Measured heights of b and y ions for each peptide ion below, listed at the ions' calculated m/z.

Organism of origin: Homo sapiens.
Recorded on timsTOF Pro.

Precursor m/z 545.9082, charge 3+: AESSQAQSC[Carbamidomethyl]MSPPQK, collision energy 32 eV
(503.210;100) b5
(574.247;81) b6
(687.349;68) y6
(702.305;47) b7
(789.337;27) b8

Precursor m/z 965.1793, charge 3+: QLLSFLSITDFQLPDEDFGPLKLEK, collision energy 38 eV
(242.150;61) b2
(355.234;69) b3
(589.334;80) b5
(784.493;63) y7
(814.930;100) y14++
(931.561;99) y8
(1046.588;41) y9
(1053.044;48) y18++
(1096.560;41) y19++
(1153.102;22) y20++
(1265.678;55) b11
(1270.152;53) y22++
(1326.694;74) y23++
(1383.236;57) y24++
(1387.710;58) y12

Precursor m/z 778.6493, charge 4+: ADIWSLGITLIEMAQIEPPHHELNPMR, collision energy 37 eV
(300.155;62) b3
(486.235;20) b4
(517.255;38) y4
(565.780;44) y9++
(573.267;42) b5
(614.306;100) y10++
(630.339;51) y5
(678.828;52) y11++
(686.351;53) b6
(735.370;5) y12++
(743.372;35) b7
(759.382;22) y6
(799.399;67) y13++
(856.456;45) b8
(896.441;51) y7
(900.438;62) y15++
(964.959;50) y16++
(1021.501;50) y17++
(1070.588;33) b10
(1130.552;28) y9
(1227.605;34) y10